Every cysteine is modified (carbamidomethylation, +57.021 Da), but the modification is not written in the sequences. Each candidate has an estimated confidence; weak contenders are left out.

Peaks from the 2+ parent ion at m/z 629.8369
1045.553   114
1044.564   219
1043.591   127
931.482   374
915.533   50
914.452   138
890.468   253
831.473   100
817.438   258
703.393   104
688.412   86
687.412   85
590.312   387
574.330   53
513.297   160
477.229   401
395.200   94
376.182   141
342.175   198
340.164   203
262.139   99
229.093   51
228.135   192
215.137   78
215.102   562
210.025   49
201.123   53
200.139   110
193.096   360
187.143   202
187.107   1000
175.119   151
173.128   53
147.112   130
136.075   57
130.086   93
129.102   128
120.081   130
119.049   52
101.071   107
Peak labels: 147.112 y1; 262.139 y2; 376.182 y3; 477.229 y4; 590.312 y5; 703.393 y6; 817.438 y7; 931.482 y8; 1044.564 y9; 215.102 b2; 129.102 y1-18; 130.086 y1-17; 914.452 y8-17; 187.107 a2; 187.143 internal-LT-28; 200.139 internal-IN-28; 215.137 internal-LT; 228.135 internal-IN; 229.093 internal-NN; 342.175 internal-INN
Plausible peptides:
- DVINNLLTNDK, probability 99%
Modified residues: none; Bond coverage: 9 of 10; Residues the ladder does not order: D1-V2

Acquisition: The study's record names Dictyostelium discoideum and Salmonella enterica subsp. enterica serovar Typhimurium str. 14028S. Proteolysis was carried out with trypsin. Mass spectrometer Q Exactive, fragmentation HCD.